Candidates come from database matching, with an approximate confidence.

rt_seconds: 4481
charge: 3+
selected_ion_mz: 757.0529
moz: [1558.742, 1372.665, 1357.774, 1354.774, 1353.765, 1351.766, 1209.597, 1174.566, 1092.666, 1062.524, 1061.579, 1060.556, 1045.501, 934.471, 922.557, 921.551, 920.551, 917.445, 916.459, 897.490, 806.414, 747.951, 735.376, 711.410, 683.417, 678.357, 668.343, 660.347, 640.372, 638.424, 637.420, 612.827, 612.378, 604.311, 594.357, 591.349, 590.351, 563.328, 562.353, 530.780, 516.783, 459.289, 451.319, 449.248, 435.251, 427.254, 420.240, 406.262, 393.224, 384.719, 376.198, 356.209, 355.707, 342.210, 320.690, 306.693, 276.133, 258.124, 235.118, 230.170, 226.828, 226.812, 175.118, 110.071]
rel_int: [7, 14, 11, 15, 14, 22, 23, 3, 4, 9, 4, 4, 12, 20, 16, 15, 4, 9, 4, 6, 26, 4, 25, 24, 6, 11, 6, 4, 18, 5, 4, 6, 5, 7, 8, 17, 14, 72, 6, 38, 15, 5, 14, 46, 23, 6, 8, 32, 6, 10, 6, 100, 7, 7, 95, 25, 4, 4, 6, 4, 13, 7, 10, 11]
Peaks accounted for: 175.118 [y1 +R] | 393.224 [y3 +FA] | 563.328 [y5 +GI] | 678.357 [y6 +N[+0.9840]] | 735.376 [y7 +G] | 806.414 [y8 +A] | 934.471 [y9 +Q] | 1062.524 [y10 +Q] | 1209.597 [y11 +F] | 1372.665 [y12 +Y] | 1558.742 [y13 +W] | 406.262 [b1 +[+304.2071]-T] | 640.372 [b3 +PH] | 320.690 [b3++] | 711.410 [b4 +A] | 356.209 [b4++] | 897.490 [b5 +W] | 449.248 [b5++] | 1060.556 [b6 +Y] | 530.780 [b6++] | 604.311 [b7++ +F] | 668.343 [b8++ +Q] | 376.198 [y3-NH3] | 917.445 [y9-NH3] | 1045.501 [y10-NH3] | 612.378 [a3] | 683.417 [a4] | 235.118 [int(PH)] | 258.124 [int(AW)] | 276.133 [int(FQ)] | 110.071 [imm. H]
Suggested sequence: [+304.2071]-TPHAWYFQQAGN[+0.9840]GIFAR (99%)
Chemical formula: C100[13C]7H150N26[15N]2O27; Monoisotopic mass: 2268.1401 Da; Mass error: -1.4 ppm; Intensity explained: 67%; Backbone bonds with an ion: 13 of 16; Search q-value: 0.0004; Neutral mass: 2268.137 Da; Order not shown by the fragments: P2-H3, G13-I14, F15-A16

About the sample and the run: Enzyme used for proteolysis: trypsin. Run on Orbitrap Fusion Lumos.